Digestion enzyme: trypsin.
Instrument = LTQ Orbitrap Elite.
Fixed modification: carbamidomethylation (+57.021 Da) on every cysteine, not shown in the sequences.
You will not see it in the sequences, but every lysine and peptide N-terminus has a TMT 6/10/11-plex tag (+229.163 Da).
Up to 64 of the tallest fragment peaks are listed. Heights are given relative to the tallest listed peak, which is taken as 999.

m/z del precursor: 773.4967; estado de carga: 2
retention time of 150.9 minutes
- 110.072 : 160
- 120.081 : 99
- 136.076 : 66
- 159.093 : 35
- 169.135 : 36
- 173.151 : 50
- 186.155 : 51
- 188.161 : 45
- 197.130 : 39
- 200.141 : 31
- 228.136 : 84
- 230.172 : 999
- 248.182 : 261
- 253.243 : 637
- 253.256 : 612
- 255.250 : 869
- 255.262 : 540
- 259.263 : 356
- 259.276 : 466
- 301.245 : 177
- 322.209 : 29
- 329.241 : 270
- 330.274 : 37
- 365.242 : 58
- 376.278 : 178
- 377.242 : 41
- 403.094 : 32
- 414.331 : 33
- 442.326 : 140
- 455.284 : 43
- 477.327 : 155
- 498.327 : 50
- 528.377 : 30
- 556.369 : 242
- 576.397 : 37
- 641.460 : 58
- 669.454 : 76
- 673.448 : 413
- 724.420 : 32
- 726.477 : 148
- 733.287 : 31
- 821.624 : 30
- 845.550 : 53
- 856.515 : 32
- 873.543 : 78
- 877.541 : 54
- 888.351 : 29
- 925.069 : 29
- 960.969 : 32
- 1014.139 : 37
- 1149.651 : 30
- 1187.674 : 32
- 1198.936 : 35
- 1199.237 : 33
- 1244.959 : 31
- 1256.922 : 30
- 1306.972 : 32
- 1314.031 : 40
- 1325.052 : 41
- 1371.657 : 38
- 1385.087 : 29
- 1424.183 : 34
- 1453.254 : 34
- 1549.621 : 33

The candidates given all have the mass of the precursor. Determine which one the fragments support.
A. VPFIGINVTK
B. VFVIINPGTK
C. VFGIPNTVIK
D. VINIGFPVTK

D, sequence VINIGFPVTK.

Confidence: near certain
Fragment matches: 120.08: F immonium, 230.17: cleaved tag, 301.25: a1+, 329.24: b1+, 376.28: y1+, 414.33: a2+, 442.33: b2+, 477.33: y2+, 528.38: a3+, 556.37: b3+, 576.40: y3+, 641.46: a4+, 669.45: b4+, 673.45: y4+, 726.48: b5+, 845.55: a6+, 856.52: b6-NH3+, 873.54: b6+, 877.54: y6+